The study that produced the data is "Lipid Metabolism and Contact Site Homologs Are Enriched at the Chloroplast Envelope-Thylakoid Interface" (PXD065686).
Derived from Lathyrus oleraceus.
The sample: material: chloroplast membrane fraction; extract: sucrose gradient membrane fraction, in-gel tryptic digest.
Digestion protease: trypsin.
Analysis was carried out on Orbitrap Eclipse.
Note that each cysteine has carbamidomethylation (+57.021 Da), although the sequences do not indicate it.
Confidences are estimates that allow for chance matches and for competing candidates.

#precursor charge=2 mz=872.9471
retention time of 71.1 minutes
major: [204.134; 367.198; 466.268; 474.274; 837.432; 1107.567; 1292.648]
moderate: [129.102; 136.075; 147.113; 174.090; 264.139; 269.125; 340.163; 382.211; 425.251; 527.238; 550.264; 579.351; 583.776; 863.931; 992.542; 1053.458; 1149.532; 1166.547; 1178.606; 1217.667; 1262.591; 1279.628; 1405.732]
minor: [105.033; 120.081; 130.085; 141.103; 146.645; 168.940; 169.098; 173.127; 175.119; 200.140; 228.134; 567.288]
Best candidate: APGNLNADGENLLVYGK - 0.99
Error: +0.3 ppm
Share of listed intensity explained: 76%
Bond coverage: 13 of 16
Neutral mass: 1743.880 Da
Stretches of unproven order: G3-N4, G9-N11
What each peak is:
y(1)-H2O: 129.102
y(1)-NH3: 130.085
Imm-Y: 136.075
a(2): 141.103
y(1): 147.113
b(2): 169.098
NL-CO internal: 200.140
y(2): 204.134
NL internal: 228.134
PGN internal: 269.125
b(4): 340.163
y(3): 367.198
PGNL internal: 382.211
y(4): 466.268
b(6)-NH3: 550.264
b(6): 567.288
y(5): 579.351
y(16) 2+: 837.432
y(9): 992.542
b(11): 1053.458
y(10): 1107.567
b(12): 1166.547
y(11): 1178.606
b(13)-NH3: 1262.591
b(13): 1279.628
y(12): 1292.648
y(13): 1405.732